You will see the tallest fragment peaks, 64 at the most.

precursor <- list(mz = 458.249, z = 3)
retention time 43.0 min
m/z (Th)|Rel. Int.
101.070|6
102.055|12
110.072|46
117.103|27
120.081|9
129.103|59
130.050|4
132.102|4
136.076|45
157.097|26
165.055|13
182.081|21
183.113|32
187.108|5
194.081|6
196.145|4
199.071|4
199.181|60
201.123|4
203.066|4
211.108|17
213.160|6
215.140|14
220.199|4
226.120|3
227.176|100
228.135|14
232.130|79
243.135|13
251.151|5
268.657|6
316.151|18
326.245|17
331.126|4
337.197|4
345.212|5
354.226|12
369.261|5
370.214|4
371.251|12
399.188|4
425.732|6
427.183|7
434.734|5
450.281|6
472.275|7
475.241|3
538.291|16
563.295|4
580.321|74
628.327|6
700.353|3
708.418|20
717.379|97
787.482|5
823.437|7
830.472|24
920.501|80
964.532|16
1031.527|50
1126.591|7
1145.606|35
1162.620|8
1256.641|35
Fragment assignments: y1 +Y = 182.08, y4 +NRK = 580.32, y5 +K = 708.42, y6 +D = 823.44, y7 +P = 920.50, y9 +IE = 1162.62, b2 +[Gln->pyro-Glu]-QV = 211.11, y4-NH3 = 563.30, y8-H2O = 1031.53, y9-NH3 = 1145.61, b2-NH3 = 194.08, a2 = 183.11, imm Q = 101.07, imm E = 102.06, imm Y = 136.08
Candidates, best first:
  [Gln->pyro-Glu]-QVIEPDKNRKY: 90%
Modified residues: cyclisation to pyroglutamate on the N-terminus | Intensity explained: 33% | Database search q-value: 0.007 | Organism: Homo sapiens | Measured neutral mass: 1371.725 Da

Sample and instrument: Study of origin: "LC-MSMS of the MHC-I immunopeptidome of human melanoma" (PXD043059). Species sampled: Homo sapiens. Enzyme field: none; sample not digested. MS used: orbitrap.